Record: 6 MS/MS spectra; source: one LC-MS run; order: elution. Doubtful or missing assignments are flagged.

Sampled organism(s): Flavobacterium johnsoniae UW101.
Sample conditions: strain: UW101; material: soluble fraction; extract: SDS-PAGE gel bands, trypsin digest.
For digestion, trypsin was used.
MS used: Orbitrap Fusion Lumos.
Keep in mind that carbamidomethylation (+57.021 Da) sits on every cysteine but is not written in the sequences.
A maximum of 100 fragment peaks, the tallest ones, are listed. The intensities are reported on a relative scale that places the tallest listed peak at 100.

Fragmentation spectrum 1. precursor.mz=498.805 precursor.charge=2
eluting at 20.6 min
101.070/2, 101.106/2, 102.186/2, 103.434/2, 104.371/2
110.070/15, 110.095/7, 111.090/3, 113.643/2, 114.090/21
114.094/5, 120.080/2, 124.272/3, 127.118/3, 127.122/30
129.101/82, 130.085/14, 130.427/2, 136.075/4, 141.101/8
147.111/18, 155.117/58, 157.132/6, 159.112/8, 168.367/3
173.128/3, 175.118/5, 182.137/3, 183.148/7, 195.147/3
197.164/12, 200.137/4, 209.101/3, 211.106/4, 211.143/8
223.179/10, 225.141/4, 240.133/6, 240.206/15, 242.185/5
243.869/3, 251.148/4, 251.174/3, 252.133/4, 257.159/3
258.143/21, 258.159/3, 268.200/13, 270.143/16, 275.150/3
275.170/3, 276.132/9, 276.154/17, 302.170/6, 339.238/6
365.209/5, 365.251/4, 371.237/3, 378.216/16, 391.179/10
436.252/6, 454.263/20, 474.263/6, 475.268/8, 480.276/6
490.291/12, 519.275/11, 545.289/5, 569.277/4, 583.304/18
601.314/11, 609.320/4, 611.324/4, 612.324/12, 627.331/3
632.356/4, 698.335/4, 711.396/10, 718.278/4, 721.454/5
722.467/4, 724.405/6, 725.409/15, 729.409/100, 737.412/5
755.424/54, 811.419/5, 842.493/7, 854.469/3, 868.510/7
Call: (+26)-KIPLKDEK
Posterior probability: 0.65
Fragment assignments: 147.111 (y1+), 276.154 (y2+), 391.179 (y3+), 519.275 (y4+), 632.356 (y5+), 729.409 (y6+), 365.209 (y6++), 842.493 (y7+), 155.117 (b1+), 268.200 (b2+), 365.251 (b3+), 721.454 (b6+), 129.101 (y1-H2O+), 130.085 (y1-NH3+), 258.143 (y2-H2O+), 711.396 (y6-H2O+), 251.174 (b2-NH3+), 127.122 (a1+), 240.206 (a2+), 490.291 (p-NH3++), 339.238 (internal-PLK), 454.263 (internal-PLKD), 583.304 (internal-PLKDE), 101.106 (Imm-K)

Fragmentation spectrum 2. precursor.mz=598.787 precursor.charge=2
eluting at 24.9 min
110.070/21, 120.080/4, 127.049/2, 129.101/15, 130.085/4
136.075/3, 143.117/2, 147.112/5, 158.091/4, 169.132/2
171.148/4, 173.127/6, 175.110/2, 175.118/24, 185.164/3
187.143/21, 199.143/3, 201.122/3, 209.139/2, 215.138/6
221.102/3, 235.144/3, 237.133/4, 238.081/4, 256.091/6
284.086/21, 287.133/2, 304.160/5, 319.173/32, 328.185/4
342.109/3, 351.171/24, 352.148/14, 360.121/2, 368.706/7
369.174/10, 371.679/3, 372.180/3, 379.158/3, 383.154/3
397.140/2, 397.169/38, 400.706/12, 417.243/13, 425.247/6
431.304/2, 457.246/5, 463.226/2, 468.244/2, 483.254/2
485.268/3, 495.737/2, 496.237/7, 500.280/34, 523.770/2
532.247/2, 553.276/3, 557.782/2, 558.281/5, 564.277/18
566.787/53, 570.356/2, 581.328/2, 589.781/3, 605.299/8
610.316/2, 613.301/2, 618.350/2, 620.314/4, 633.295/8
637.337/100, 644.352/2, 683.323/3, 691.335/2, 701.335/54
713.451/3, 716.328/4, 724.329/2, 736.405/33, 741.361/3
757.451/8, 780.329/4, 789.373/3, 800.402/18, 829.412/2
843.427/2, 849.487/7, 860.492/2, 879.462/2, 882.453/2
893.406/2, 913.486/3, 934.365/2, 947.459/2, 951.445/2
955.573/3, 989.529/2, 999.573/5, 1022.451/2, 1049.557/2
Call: N(-nh3)GELVHM(ox)LER
Posterior probability: 0.70
Fragment assignments: 175.118 (y1+), 304.160 (y2+), 417.243 (y3+), 564.277 (y4+), 701.335 (y5+), 351.171 (y5++), 800.402 (y6+), 400.706 (y6++), 913.486 (y7+), 457.246 (y7++), 284.086 (b3+), 397.169 (b4+), 496.237 (b5+), 633.295 (b6+), 780.329 (b7+), 893.406 (b8+), 1022.451 (b9+), 158.091 (y1-NH3+), 287.133 (y2-NH3+), 500.280 (y4-CH4SO+), 637.337 (y5-CH4SO+), 683.323 (y5-H2O+), 319.173 (y5-CH4SO++), 736.405 (y6-CH4SO+), 368.706 (y6-CH4SO++), 849.487 (y7-CH4SO+), 425.247 (y7-CH4SO++), 379.158 (b4-H2O+), 716.328 (b7-CH4SO+), 829.412 (b8-CH4SO+), 127.049 (a2+), 256.091 (a3+), 369.174 (a4+), 468.244 (a5+), 605.299 (a6+), 566.787 (p-CH4SO++), 589.781 (p-H2O++), 110.070 (Imm-H)

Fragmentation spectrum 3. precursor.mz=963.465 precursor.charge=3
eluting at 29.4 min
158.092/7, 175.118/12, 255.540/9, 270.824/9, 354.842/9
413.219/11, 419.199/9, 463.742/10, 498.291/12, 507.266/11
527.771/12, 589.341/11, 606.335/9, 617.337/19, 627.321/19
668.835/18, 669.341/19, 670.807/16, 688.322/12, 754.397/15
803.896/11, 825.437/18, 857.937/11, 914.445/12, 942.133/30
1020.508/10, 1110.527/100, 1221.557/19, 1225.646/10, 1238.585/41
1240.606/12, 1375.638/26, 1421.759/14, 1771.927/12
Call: FRDVVHATQAQM(ox)LHQFGGENVFQGR
Posterior probability: 0.99
Modified residues: oxidation on M12 | Bond coverage: 15 of 24 | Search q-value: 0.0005 | Source protein: Aconitase (Fjoh_1951, A5FII7) | Location: 583-607 | Species: Flavobacterium johnsoniae | Peptide ends: one end was not made by the enzyme | Order not fixed by the main ion series: R2-D3, A10-Q11, M12-L13, F16-G18, E19-N20, F22-G24
Fragment assignments: 175.118 (y1+), 507.266 (y4+), 606.335 (y5+), 1110.527 (y10+), 1238.585 (y11+), 1375.638 (y12+), 688.322 (y12++), 914.445 (y24+++), 419.199 (b3+), 617.337 (b5+), 754.397 (b6+), 825.437 (b7+), 413.219 (b7++), 463.742 (b8++), 527.771 (b9++), 627.321 (b11++), 1020.508 (b18++), 158.092 (y1-NH3+), 1221.557 (y11-NH3+), 589.341 (a5+), 942.133 (p-CH4SO+++)

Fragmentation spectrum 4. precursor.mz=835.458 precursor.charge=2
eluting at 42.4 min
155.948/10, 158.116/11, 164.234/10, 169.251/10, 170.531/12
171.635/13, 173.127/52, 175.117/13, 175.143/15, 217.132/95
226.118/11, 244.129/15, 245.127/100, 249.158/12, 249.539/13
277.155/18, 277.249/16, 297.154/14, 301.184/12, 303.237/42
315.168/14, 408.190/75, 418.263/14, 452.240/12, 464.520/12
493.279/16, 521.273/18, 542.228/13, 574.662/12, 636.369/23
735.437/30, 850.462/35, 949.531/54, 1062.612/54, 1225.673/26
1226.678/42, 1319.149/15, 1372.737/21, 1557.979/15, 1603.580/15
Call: SLPFYIVDVFADKK(me2)
Posterior probability: 0.85
Modified residues: dimethylation on K14 | Bond coverage: 10 of 13 | Source protein: Phenazine biosynthesis protein PhzF family (Fjoh_2247, A5FHN5) | Location: 2-15 | Species: Flavobacterium johnsoniae | Order not fixed by the main ion series: S1-P3, F10-A11
Fragment assignments: 175.143 (y1+), 303.237 (y2+), 418.263 (y3+), 636.369 (y5+), 735.437 (y6+), 850.462 (y7+), 949.531 (y8+), 1062.612 (y9+), 1225.673 (y10+), 1372.737 (y11+), 158.116 (y1-NH3+), 173.127 (a2+), 408.190 (internal-PFY), 521.273 (internal-LPFY)

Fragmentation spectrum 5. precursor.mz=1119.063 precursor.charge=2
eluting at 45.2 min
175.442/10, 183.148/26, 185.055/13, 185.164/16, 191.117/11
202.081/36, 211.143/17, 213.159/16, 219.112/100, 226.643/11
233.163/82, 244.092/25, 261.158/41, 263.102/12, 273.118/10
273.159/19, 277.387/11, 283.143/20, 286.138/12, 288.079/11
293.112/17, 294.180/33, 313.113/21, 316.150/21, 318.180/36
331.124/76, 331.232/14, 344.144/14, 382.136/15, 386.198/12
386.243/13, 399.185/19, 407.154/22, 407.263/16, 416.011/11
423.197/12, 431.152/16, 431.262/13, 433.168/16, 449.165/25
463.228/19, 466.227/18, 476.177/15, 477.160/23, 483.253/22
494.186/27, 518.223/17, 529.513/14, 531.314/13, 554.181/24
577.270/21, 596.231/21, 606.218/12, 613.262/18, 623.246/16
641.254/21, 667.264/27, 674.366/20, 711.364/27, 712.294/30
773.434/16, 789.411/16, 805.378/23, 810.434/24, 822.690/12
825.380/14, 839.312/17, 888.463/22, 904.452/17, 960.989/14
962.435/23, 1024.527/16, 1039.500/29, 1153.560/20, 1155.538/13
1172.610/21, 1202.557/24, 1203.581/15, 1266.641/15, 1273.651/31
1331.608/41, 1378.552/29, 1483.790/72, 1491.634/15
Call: SNEYFIPITGNIDVE(me)AEIAK
Posterior probability: 0.85
Modified residues: methylation on E15 | Bond coverage: 12 of 19 | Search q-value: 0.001 | Source protein: Valine--tRNA ligase (valS, A5FHM0) | Location: 800-819 | Species: Flavobacterium johnsoniae | Order not fixed by the main ion series: S1-N2, P7-I8, G10-I12, A16-E17, I18-K20
Fragment assignments: 331.232 (y3+), 531.314 (y5+), 674.366 (y6+), 773.434 (y7+), 888.463 (y8+), 1172.610 (y11+), 1273.651 (y12+), 1483.790 (y14+), 202.081 (b2+), 331.124 (b3+), 494.186 (b4+), 641.254 (b5+), 185.055 (b2-NH3+), 313.113 (b3-H2O+), 476.177 (b4-H2O+), 477.160 (b4-NH3+), 623.246 (b5-H2O+), 613.262 (a5+), 273.118 (internal-TGN), 344.144 (internal-E(me)AE), 386.198 (internal-ITGN), 407.154 (internal-NEY), 483.253 (internal-PITGN)

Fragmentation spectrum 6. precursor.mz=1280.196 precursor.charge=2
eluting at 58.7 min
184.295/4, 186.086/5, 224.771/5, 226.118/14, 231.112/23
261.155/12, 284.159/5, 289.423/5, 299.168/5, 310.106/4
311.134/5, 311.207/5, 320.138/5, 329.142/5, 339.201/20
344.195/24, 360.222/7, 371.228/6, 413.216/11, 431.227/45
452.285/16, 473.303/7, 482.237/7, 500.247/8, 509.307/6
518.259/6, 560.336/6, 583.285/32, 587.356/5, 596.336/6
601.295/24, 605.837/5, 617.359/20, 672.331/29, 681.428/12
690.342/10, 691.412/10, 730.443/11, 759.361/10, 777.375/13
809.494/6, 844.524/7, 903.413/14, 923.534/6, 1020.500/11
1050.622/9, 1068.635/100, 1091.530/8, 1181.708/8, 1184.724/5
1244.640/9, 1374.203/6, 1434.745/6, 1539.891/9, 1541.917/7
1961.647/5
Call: (+26)-FGLSSTASSGVASSLIPQILGSLVNK
Posterior probability: 0.90
Modified residues: an acetaldehyde adduct on the N-terminus | Bond coverage: 16 of 25 | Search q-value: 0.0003 | Source protein: DUF937 domain-containing protein (Fjoh_2459, A5FH40) | Location: 87-112 | Species: Flavobacterium johnsoniae | Order not fixed by the main ion series: F1-G2, T6-A7, S9-V11, S13-L15, P17-I19, N25-K26
Fragment assignments: 261.155 (y2+), 360.222 (y3+), 473.303 (y4+), 560.336 (y5+), 617.359 (y6+), 730.443 (y7+), 1068.635 (y10+), 1181.708 (y11+), 1539.891 (y15+), 231.112 (b2+), 344.195 (b3+), 431.227 (b4+), 518.259 (b5+), 690.342 (b7+), 777.375 (b8+), 1020.500 (b11+), 1091.530 (b12+), 1050.622 (y10-H2O+), 413.216 (b4-H2O+), 500.247 (b5-H2O+), 601.295 (b6-H2O+), 672.331 (b7-H2O+), 759.361 (b8-H2O+), 903.413 (b10-H2O+), 226.118 (internal-PQ), 339.201 (internal-IPQ), 371.228 (internal-ILGS), 452.285 (internal-LIPQ), 509.307 (internal-PQILG), 596.336 (internal-PQILGS)